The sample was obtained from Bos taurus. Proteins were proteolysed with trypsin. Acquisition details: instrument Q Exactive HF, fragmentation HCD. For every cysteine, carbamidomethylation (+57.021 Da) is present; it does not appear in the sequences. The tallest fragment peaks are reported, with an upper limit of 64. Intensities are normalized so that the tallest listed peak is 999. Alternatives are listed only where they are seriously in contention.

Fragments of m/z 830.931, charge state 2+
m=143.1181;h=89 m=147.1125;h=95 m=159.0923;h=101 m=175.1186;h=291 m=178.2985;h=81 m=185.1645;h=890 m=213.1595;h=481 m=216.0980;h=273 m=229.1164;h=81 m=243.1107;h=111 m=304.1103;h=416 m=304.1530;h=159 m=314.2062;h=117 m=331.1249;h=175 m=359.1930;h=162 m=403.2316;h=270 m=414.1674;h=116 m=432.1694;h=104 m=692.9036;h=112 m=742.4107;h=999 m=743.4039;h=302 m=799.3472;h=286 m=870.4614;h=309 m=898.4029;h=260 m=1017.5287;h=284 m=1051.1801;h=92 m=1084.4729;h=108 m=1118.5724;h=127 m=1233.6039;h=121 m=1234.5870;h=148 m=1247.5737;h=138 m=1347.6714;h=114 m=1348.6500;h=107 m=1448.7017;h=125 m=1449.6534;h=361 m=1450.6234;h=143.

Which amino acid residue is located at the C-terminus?
R, that is, arginine.

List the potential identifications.
#1 LVTNDTFQPEIVER	0.99

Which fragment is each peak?
175.1186,y1
403.2316,y3
742.4107,y6
870.4614,y7
1017.5287,y8
1118.5724,y9
1233.6039,y10
1347.6714,y11
1448.7017,y12
213.1595,b2
314.2062,b3
185.1645,a2
216.0980,internal TN
229.1164,internal VE
331.1249,internal TND
432.1694,internal TNDT